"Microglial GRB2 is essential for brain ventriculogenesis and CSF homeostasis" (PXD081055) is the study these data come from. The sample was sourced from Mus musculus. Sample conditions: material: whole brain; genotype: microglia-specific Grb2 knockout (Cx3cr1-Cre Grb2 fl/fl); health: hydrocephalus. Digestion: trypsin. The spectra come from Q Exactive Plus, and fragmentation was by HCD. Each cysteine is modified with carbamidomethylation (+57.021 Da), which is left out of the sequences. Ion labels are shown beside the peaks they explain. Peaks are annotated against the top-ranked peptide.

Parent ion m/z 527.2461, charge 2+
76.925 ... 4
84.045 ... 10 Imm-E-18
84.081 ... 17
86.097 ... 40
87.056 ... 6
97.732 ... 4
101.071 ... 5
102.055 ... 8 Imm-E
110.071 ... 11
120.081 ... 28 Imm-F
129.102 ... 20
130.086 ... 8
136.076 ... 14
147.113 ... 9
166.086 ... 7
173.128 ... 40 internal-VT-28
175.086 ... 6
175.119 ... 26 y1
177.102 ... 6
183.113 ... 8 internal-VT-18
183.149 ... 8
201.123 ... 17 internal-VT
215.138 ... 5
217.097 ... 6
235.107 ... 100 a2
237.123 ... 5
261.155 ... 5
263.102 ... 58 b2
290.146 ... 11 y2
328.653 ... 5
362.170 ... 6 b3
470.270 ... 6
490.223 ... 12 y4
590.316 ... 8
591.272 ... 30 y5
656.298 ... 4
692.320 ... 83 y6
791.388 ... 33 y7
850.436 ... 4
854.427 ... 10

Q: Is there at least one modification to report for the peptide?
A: Negative.

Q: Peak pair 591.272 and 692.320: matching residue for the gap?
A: gap=101.048; residue=threonine (T); residue mass=101.048

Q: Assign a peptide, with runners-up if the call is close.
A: DFVTTAEDR, probability 0.99

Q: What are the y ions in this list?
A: y1, y2, y4, y5, y6 and y7.

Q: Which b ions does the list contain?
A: b2 and b3.